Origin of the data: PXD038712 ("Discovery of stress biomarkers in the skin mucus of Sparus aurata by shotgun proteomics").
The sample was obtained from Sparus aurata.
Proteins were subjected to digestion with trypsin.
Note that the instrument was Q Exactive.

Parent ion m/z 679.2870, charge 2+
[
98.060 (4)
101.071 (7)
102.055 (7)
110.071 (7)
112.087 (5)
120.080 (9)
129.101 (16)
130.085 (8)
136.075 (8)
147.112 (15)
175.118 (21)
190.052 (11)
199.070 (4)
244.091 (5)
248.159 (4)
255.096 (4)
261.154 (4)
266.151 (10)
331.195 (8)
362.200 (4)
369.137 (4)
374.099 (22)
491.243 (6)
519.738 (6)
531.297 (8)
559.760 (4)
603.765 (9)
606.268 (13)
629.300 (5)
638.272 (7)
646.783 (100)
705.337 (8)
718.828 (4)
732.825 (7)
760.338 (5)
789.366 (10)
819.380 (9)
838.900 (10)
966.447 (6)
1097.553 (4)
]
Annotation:
ion	m/z
b3-H2O	374.099
y1-H2O	129.101
y1	147.112
y5	606.268
immonium F	120.080
y7	819.380
y1-NH3	130.085
y6	705.337
a1	102.055
y8	966.447
y4	491.243
y3	362.200
y2	248.159
Rank 1: EDM(+15.99)FNVDENTK (fairly high, 90%)
Modified residues: oxidation on M3; Chemical formula: C55H84N14O24S; Calculated monoisotopic mass: 1356.5504 Da; Mass error: +6.7 ppm; Share of listed intensity explained: 31%; Bonds covered: 8 of 10; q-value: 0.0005; Observed mass: 1356.559 Da; Stretches of unproven order: E1-M3